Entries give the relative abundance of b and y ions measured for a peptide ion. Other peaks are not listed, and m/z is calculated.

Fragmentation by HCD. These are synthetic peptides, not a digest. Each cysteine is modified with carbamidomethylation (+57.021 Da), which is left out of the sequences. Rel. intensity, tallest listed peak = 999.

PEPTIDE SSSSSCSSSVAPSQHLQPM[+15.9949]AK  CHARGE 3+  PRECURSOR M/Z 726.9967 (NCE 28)
175.071 339 b_2 | 436.167 108 b_5 | 462.238 539 y_4 | 576.795 742 y_10^2+ | 590.297 158 y_5 | 612.314 765 y_11^2+ | 661.848 281 y_12^2+ | 705.364 532 y_13^2+
748.880 603 y_14^2+ | 792.396 999 y_15^2+ | 840.440 230 y_7 | 872.411 895 y_16^2+ | 915.927 700 y_17^2+ | 959.443 570 y_18^2+ | 1002.959 372 y_19^2+ | 1152.583 553 y_10
1223.620 277 y_11

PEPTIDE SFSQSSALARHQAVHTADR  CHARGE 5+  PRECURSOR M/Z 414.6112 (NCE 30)
175.119 740 y_1 | 235.108 463 b_2 | 290.146 60 y_2 | 300.148 495 y_5^2+ | 322.140 67 b_3 | 349.683 124 y_6^2+ | 361.183 372 y_3 | 421.222 325 y_11^3+
434.218 154 b_12^3+ | 458.916 514 y_12^3+ | 462.231 999 y_4 | 482.596 591 y_13^3+ | 511.606 388 y_14^3+ | 517.760 134 y_9^2+ | 540.617 535 y_15^3+ | 583.303 49 y_16^3+
599.290 846 y_5 | 687.871 323 y_12^2+ | 698.358 222 y_6 | 723.390 360 y_13^2+ | 766.906 71 y_14^2+ | 769.395 188 y_7 | 810.422 66 y_15^2+

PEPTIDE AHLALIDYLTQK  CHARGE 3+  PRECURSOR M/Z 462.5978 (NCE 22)
147.113 42 y_1 | 209.103 34 b_2 | 245.155 33 y_4^2+ | 253.658 6 b_5^2+ | 275.171 35 y_2 | 310.200 45 b_6^2+ | 322.187 53 b_3 | 326.687 129 y_5^2+
367.713 49 b_7^2+ | 376.219 415 y_3 | 384.200 76 y_6^2+ | 393.224 186 b_4 | 440.742 39 y_7^2+ | 449.245 21 b_8^2+ | 489.303 375 y_4 | 505.787 10 b_9^2+
506.309 999 b_5 | 556.311 9 b_10^2+ | 619.393 200 b_6 | 652.366 341 y_5 | 734.420 369 b_7 | 767.393 630 y_6 | 880.477 27 y_7 | 897.483 135 b_8
1010.567 5 b_9

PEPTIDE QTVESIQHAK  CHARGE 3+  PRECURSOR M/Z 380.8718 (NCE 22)
147.113 162 y_1 | 218.150 163 y_2 | 230.114 49 b_2 | 242.137 79 y_4^2+ | 298.679 170 y_5^2+ | 329.182 97 b_3 | 342.195 999 y_6^2+ | 355.209 347 y_3
406.717 908 y_7^2+ | 456.251 759 y_8^2+ | 483.267 833 y_4 | 497.751 164 b_9^2+ | 506.775 196 y_9^2+ | 545.257 69 b_5 | 596.352 229 y_5 | 683.383 525 y_6
812.426 361 y_7

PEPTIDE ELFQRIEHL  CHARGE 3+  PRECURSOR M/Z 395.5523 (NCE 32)
132.102 246 y_1 | 243.134 41 b_2 | 269.161 469 y_2 | 334.198 280 y_5^2+ | 337.685 52 b_5^2+ | 398.227 671 y_6^2+ | 471.761 873 y_7^2+ | 511.287 98 y_4
528.303 202 y_8^2+ | 667.389 111 y_5 | 674.362 999 b_5 | 787.446 114 b_6 | 795.447 117 y_6 | 942.516 33 y_7

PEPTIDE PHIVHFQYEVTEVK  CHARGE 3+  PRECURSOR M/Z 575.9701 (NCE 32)
147.113 331 y_1 | 235.119 793 b_2 | 246.181 470 y_2 | 292.669 317 b_5^2+ | 348.203 62 b_3 | 430.232 488 b_7^2+ | 476.271 169 y_4 | 511.764 126 b_8^2+
575.340 469 y_5 | 576.285 999 b_9^2+ | 584.330 318 b_5 | 625.819 62 b_10^2+ | 640.320 266 y_10^2+ | 689.854 86 y_11^2+ | 704.383 89 y_6 | 731.399 102 b_6
746.396 131 y_12^2+ | 814.925 94 y_13^2+ | 867.446 369 y_7 | 1142.573 225 y_9 | 1378.700 81 y_11

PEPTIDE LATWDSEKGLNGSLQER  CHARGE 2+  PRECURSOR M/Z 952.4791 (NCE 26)
175.119 264 y_1 | 432.220 108 y_3 | 587.282 211 b_5 | 659.341 229 y_12^2+ | 689.358 237 y_6 | 803.401 311 y_7 | 809.895 339 y_14^2+ | 860.418 750 y_15^2+
895.937 215 y_16^2+ | 916.485 84 y_8 | 931.452 212 b_8 | 973.506 999 y_9 | 1101.601 436 y_10 | 1230.644 87 y_11 | 1432.703 115 y_13

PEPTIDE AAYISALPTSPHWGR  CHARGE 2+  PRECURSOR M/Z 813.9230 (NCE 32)
143.081 11 b_2 | 175.119 48 y_1 | 232.140 32 y_2 | 306.145 240 b_3 | 418.220 42 y_3 | 419.229 46 b_4 | 469.236 45 y_8^2+ | 506.261 45 b_5
525.778 13 y_9^2+ | 561.296 7 y_10^2+ | 577.298 97 b_6 | 604.812 11 y_11^2+ | 605.317 6 b_12^2+ | 652.331 75 y_5 | 661.354 8 y_12^2+ | 690.382 16 b_7
739.363 29 y_6 | 840.411 29 y_7 | 937.464 999 y_8 | 1050.548 168 y_9 | 1121.585 125 y_10 | 1208.617 264 y_11 | 1209.626 120 b_12 | 1321.701 41 y_12
1484.765 7 y_13

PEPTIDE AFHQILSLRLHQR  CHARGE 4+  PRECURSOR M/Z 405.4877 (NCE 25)
175.119 36 y_1 | 219.113 15 b_2 | 242.619 5 b_4^2+ | 303.178 15 y_2 | 303.851 32 y_7^3+ | 341.545 20 y_8^3+ | 355.214 11 y_5^2+ | 355.703 6 b_6^2+
356.172 35 b_3 | 411.756 90 y_6^2+ | 440.236 7 y_3 | 455.272 999 y_7^2+ | 467.613 240 y_11^3+ | 484.230 95 b_4 | 511.815 346 y_8^2+ | 516.635 180 y_12^3+
553.320 12 y_4 | 568.357 56 y_9^2+ | 597.314 144 b_5 | 632.386 145 y_10^2+ | 700.915 5 y_11^2+

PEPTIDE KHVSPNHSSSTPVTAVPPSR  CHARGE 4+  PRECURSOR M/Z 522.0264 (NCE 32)
175.119 27 y_1 | 228.632 209 y_4^2+ | 266.161 31 b_2 | 278.166 19 y_5^2+ | 359.204 97 y_3 | 456.257 999 y_4 | 555.325 97 y_5 | 581.784 263 b_11^2+
626.362 79 y_6 | 630.310 45 b_12^2+ | 679.844 149 b_13^2+ | 727.410 102 y_7 | 730.368 84 b_14^2+ | 765.887 104 b_15^2+ | 1162.560 46 b_11

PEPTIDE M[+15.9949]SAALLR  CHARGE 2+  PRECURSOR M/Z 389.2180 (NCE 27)
175.119 253 y_1 | 235.075 292 b_2 | 236.666 54 y_4^2+ | 272.184 15 y_5^2+ | 288.203 411 y_2 | 306.112 115 b_3 | 315.700 5 y_6^2+ | 377.149 29 b_4
401.287 668 y_3 | 472.324 999 y_4 | 490.233 6 b_5 | 543.361 829 y_5 | 630.393 531 y_6

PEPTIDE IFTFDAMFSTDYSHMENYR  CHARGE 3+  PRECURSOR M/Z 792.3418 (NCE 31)
175.119 340 y_1 | 261.160 999 b_2 | 362.207 195 b_3 | 550.235 166 y_8^2+ | 581.268 379 y_4 | 658.272 203 y_10^2+ | 701.788 589 y_11^2+ | 712.308 435 y_5
775.322 748 y_12^2+ | 840.843 393 y_13^2+ | 849.367 416 y_6 | 876.361 544 y_14^2+ | 933.875 502 y_15^2+ | 936.399 639 y_7 | 1007.409 201 y_16^2+ | 1057.933 352 y_17^2+
1099.463 493 y_8 | 1214.490 435 y_9 | 1315.537 308 y_10 | 1402.569 776 y_11 | 1549.638 642 y_12

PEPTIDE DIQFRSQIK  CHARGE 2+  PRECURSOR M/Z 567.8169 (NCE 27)
147.113 999 y_1 | 229.118 340 b_2 | 260.197 372 y_2 | 357.177 134 b_3 | 438.222 96 b_7^2+ | 453.761 703 y_7^2+ | 475.287 74 y_4 | 510.303 794 y_8^2+
631.389 91 y_5 | 660.346 74 b_5 | 747.378 92 b_6 | 778.457 534 y_6 | 875.437 807 b_7 | 906.516 629 y_7 | 988.521 900 b_8

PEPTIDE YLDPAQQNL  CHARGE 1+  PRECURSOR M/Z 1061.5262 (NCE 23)
374.203 44 y_3 | 392.182 19 b_3 | 502.262 116 y_4 | 560.271 40 b_5 | 670.352 999 y_6 | 688.330 418 b_6 | 785.379 351 y_7 | 816.389 497 b_7
930.432 264 b_8